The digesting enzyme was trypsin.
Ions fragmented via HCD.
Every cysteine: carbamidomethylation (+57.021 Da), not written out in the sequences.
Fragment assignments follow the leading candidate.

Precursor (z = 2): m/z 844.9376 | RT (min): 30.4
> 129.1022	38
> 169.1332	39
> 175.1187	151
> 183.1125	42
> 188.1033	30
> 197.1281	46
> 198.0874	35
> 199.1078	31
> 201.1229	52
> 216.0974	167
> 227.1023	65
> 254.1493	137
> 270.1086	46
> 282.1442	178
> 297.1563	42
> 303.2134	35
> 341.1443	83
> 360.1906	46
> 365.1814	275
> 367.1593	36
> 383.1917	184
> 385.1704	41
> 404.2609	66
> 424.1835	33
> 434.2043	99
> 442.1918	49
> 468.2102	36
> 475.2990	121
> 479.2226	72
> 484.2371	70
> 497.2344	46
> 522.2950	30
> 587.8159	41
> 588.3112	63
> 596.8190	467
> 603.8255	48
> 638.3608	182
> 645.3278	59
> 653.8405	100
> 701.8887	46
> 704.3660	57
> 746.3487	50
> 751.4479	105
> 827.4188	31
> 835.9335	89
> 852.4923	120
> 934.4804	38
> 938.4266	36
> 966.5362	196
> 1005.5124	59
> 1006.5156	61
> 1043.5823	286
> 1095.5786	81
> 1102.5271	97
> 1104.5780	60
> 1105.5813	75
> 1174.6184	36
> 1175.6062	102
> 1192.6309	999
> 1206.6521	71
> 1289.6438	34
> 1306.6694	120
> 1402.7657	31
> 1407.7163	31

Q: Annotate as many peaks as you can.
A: {"y1": 175.1187, "y2": 303.2134, "y3": 404.2609, "y4": 475.2990, "y5": 638.3608, "y6": 751.4479, "y7": 852.4923, "y8": 966.5362, "y9": 1095.5786, "y10": 1192.6309, "y10++": 596.8190, "y11": 1306.6694, "y11++": 653.8405, "y12": 1407.7163, "y12++": 704.3660, "b3": 282.1442, "b4": 383.1917, "b5": 497.2344, "b9": 938.4266, "y10-H2O": 1174.6184, "y10-NH3": 1175.6062, "y10-H2O++": 587.8159, "y10-NH3++": 588.3112, "y11-NH3": 1289.6438, "y11-NH3++": 645.3278, "b4-H2O": 365.1814, "b5-H2O": 479.2226, "a3": 254.1493, "precursor-H2O++": 835.9335, "int VT-H2O": 183.1125, "int TN-CO": 188.1033, "int TN-H2O": 198.0874, "int PE-CO": 199.1078, "int VT": 201.1229, "int TN": 216.0974, "int PE": 227.1023, "int NPE": 341.1443, "int TNPE": 442.1918}

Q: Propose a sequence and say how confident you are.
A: [-17.0265]-QAVTNPENTLYATKR
Assignment confidence: very high, 99%